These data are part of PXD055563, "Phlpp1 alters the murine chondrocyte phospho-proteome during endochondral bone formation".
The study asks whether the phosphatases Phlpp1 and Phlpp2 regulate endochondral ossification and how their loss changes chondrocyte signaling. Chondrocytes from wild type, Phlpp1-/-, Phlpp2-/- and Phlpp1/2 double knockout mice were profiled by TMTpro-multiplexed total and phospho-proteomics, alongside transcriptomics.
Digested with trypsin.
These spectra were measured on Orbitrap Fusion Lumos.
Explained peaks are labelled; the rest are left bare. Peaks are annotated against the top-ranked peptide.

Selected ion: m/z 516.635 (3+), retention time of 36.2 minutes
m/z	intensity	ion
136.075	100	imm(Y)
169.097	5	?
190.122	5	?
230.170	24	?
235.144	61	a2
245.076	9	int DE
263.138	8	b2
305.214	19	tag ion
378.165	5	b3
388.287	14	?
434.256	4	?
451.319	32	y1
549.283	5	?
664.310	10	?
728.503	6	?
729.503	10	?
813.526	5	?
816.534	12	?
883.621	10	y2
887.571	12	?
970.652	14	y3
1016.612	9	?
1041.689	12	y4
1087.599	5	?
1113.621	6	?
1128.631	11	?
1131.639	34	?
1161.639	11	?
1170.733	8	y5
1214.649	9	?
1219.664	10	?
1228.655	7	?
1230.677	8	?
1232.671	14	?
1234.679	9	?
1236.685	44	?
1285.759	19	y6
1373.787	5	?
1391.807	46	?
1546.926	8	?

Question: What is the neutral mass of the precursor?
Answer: From (m/z − 1.00728) × 3 we get 1546.883 Da.

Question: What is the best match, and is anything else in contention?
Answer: YVDEASK[TMTpro]K[TMTpro]
Match probability: 99%

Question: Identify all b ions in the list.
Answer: b2 and b3.